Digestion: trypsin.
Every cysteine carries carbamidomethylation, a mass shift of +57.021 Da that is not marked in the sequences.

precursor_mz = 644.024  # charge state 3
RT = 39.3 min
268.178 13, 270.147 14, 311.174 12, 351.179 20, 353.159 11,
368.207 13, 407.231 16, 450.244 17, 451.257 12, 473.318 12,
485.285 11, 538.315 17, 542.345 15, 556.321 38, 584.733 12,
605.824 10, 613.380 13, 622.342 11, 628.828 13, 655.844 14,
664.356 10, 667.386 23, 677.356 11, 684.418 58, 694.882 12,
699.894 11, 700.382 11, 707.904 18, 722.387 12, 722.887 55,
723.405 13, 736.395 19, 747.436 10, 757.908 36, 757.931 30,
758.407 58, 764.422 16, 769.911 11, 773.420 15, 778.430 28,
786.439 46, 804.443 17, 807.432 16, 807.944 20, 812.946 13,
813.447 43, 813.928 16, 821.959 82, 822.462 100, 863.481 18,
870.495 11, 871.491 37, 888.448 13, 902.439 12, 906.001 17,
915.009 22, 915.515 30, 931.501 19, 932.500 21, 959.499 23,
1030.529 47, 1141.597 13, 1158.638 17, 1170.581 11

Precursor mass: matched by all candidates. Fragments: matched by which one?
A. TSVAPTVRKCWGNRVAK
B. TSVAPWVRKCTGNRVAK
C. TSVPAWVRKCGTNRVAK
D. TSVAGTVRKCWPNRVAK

Option D: TSVAGTVRKCWPNRVAK.

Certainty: 0.99
Assigned peaks: b3-18 (270.15), internal PNR (368.21), y4 (473.32), internal PNRVA (538.32), y6-17 (667.39), y6 (684.42), y12(2+) (757.93), y13(2+) (786.44), b14(2+) (807.43), y14-18(2+) (812.95), y14-17(2+) (813.45), y14(2+) (821.96), y14(2+) iso1 (822.46), y7 (870.50), y15(2+) (871.49), y16-18(2+) (906.00), y16(2+) (915.01), y16(2+) iso1 (915.52), y8 (1030.53), y9-17 (1141.60), y9 (1158.64)